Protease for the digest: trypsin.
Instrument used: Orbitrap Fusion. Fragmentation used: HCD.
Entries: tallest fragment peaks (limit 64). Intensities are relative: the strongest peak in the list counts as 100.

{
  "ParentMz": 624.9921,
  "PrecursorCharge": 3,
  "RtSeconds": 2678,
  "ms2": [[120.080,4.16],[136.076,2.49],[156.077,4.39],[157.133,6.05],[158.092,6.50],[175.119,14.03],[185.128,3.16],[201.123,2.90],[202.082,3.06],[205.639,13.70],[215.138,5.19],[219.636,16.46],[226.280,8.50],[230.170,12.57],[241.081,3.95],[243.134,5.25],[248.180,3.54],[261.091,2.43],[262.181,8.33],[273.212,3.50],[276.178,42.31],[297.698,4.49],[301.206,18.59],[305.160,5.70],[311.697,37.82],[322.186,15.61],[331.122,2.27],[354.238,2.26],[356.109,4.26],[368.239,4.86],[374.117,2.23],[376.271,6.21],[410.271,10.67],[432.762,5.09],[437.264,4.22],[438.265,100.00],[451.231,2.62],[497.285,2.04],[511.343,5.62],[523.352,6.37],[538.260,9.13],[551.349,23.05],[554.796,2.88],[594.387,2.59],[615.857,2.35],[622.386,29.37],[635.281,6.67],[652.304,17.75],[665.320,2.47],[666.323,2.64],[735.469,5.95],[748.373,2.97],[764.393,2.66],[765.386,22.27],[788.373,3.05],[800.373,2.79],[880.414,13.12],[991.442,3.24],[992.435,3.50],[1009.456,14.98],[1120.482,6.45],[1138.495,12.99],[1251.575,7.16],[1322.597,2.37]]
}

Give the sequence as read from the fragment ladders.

The neutral mass is 1871.954 Da for the 3+ precursor at m/z 624.9921.

The y series goes from the C-terminus, and its starting value is water plus a proton (19.018):
y1 175.119: +156.101 = R
y2 322.186: +147.067 = F
y3 451.231: +129.045 = E
y4 538.260: +87.029 = S
y5 652.304: +114.044 = N
y6 765.386: +113.082 = L/I
y7 880.414: +115.028 = D
y8 1009.456: +129.042 = E
y9 1138.495: +129.039 = E
y10 1251.575: +113.080 = L/I
The last y ion falls 621.39 short of MH+, which corresponds to a gap of unknown composition

b series | from N-terminus | start H+ (1.007):
b1 301.206: +300.199 = A with the terminal +229.16
b2 438.265: +137.059 = H
b3 551.349: +113.084 = L/I
b4 622.386: +71.037 = A
b5 735.469: +113.083 = L/I

(+229.16)-AHLALEEDLNSEFR, calculated mass 1871.958 Da, is the peptide that was matched. The ladders do not distinguish L from I.

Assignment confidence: 99%
Peaks accounted for: 120.080 Imm-F, 157.133 internal LA-CO, 158.092 y1-NH3, 175.119 y1, 185.128 internal LA, 202.082 internal NS, 215.138 internal LE-CO, 219.636 b2(2+), 230.170 intact tag, 243.134 internal LE, 273.212 a1, 276.178 b3(2+), 301.206 b1, 305.160 y2-NH3, 311.697 b4(2+), 322.186 y2, 331.122 internal NSE, 356.109 internal EED-H2O, 368.239 b5(2+), 374.117 internal EED, 410.271 a2, 432.762 b6(2+), 438.265 b2, 451.231 y3, 497.285 b7(2+), 523.352 a3, 538.260 y4, 551.349 b3, 554.796 b8(2+), 594.387 a4, 622.386 b4, 635.281 y5-NH3, 652.304 y5, 735.469 b5, 765.386 y6, 880.414 y7, 991.442 y8-H2O, 992.435 y8-NH3, 1009.456 y8, 1120.482 y9-H2O, 1138.495 y9, 1251.575 y10